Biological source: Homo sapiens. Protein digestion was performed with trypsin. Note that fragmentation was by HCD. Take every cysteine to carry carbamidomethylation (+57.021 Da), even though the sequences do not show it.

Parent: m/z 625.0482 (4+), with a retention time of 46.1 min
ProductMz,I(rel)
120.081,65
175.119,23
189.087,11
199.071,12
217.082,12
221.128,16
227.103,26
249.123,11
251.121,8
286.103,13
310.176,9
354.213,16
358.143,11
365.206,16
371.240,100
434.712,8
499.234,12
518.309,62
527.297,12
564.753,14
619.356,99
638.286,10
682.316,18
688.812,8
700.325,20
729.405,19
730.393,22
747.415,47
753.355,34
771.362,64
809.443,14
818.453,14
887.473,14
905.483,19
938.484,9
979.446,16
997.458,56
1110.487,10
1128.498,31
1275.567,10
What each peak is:
imm(F) 120.081
y1 175.119
int TS 189.087
a2 217.082
int PE 227.103
b4-NH3++ 249.123
y3-NH3 354.213
int PEM 358.143
y6-H2O++ 365.206
y3 371.240
b8++ 434.712
b9++ 499.234
y4 518.309
b10++ 564.753
y5 619.356
b11++ 638.286
b6-H2O 682.316
b12++ 688.812
b6 700.325
y6-H2O 729.405
y6-NH3 730.393
y6 747.415
b7-H2O 753.355
b7 771.362
y7 818.453
y8-H2O 887.473
y8 905.483
b9-H2O 979.446
b9 997.458
b10-H2O 1110.487
b10 1128.498
b11 1275.567
Shortlist:
1) EDLRGEAPEMFTSESAQTFPVR (prob. 0.99)
Theoretical neutral mass: 2496.1591 Da | Precursor mass error: +1.8 ppm | Bond coverage: 14 of 21 | Protein match: Thrombospondin type-1 domain-containing protein 4 (THSD4, Q6ZMP0) | Species: Homo sapiens | Precursor neutral mass: 2496.164 Da